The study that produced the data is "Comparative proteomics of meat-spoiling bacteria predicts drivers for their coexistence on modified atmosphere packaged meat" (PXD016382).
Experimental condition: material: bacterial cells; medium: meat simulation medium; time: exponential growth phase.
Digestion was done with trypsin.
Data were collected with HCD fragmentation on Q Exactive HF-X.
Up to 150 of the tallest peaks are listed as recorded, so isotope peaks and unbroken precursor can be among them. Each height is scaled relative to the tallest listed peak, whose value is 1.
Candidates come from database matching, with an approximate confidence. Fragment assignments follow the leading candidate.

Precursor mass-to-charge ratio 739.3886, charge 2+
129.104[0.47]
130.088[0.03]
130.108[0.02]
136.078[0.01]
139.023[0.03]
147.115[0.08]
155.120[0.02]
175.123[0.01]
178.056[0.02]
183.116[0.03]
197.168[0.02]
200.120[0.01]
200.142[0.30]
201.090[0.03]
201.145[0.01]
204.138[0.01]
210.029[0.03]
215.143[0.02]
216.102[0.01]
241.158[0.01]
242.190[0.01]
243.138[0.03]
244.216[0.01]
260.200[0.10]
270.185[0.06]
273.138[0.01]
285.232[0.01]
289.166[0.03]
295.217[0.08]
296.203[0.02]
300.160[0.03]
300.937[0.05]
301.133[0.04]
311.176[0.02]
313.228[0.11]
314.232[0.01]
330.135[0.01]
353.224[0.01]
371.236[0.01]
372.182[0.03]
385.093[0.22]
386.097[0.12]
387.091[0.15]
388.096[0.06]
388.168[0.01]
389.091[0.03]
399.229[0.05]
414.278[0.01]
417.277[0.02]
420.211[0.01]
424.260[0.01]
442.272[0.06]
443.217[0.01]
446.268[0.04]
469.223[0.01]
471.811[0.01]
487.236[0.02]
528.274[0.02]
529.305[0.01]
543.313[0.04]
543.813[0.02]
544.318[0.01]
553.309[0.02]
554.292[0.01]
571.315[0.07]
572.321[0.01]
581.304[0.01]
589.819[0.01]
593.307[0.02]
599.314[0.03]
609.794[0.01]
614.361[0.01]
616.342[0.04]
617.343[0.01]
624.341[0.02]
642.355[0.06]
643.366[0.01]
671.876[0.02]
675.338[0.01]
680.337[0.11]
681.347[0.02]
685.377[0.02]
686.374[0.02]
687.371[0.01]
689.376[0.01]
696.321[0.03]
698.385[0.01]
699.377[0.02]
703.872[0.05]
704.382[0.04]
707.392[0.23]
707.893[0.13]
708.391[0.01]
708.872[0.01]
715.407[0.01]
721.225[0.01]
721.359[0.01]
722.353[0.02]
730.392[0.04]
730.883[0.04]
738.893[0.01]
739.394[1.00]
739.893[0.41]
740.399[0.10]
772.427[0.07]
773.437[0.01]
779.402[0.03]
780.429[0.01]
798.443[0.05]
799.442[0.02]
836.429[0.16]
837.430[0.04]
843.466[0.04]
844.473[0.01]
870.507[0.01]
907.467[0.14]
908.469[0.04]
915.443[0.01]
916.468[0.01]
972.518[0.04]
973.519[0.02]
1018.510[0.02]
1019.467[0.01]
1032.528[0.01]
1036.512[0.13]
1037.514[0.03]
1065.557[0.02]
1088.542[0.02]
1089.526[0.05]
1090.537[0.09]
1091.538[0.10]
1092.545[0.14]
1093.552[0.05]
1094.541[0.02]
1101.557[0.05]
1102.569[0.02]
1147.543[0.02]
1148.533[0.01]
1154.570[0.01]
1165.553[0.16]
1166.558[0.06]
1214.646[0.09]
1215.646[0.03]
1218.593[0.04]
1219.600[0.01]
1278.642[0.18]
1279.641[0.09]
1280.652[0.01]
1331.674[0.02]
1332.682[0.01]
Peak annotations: y1 147.12, y2 260.20, y4 446.27, y5 593.31, y6 680.34, y7 779.40, y8 836.43, y9 907.47, y10 1036.51, y11 1165.55, y12 1278.64, y13²⁺ 703.87, b2 200.14, b3 313.23, b4 442.27, b5 571.32, b6 642.36, b7 699.38, b8 798.44, b12 1218.59, b12²⁺ 609.79, b13 1331.67, y1-H2O 129.10, y1-NH3 130.09, y2-H2O 242.19, y3-H2O 371.24, y5-CH4SO 529.31, y6-CH4SO 616.34, y7-CH4SO 715.41, y8-CH4SO 772.43, y9-CH4SO 843.47, y10-CH4SO 972.52, y11-CH4SO 1101.56, y11-H2O 1147.54, y11-NH3 1148.53, y12-CH4SO 1214.65, y13-CH4SO²⁺ 671.88, b2-NH3 183.12, b3-H2O 295.22, b3-NH3 296.20, b4-H2O 424.26, b5-H2O 553.31, b5-NH3 554.29, b6-H2O 624.34, b8-H2O 780.43, a3 285.23, a4 414.28, a6 614.36, precursor-CH4SO²⁺ 707.39, precursor-H2O²⁺ 730.39, precursor-NH3²⁺ 730.88, precursor²⁺ 739.39, EA internal 201.09, LE-CO internal 215.14, LE internal 243.14, GEI internal 300.16, EEA internal 330.14, LEE internal 372.18, LEEA internal 443.22, y1-H2O isotope 130.11, b2 isotope 201.15, b3 isotope 314.23, b5 isotope 572.32, y6-CH4SO isotope 617.34, precursor-CH4SO²⁺ isotope 707.89, precursor-CH4SO²⁺ 2nd isotope 708.39, precursor²⁺ isotope 739.89, precursor²⁺ 2nd isotope 740.40, y8-CH4SO isotope 773.44, b8 isotope 799.44, y8 isotope 837.43, y9-CH4SO isotope 844.47, y9 isotope 908.47, y10-CH4SO isotope 973.52, y10 isotope 1037.51, y11-CH4SO isotope 1102.57, y11 isotope 1166.56, y12-CH4SO isotope 1215.65, b12 isotope 1219.60, y12 isotope 1279.64, y12 2nd isotope 1280.65, b13 isotope 1332.68
Possible identities:
- AKLEEAGVSM(+15.99)GEIK (prob. 99%)
Modified residues: oxidation on M10; Molecular formula: C62H108N16O23S; Theoretical neutral mass: 1476.7494 Da; Share of listed intensity explained: 73%; Bonds covered: 12 of 13; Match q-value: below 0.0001; Observed mass: 1476.763 Da; Order not shown by the fragments: G11-E12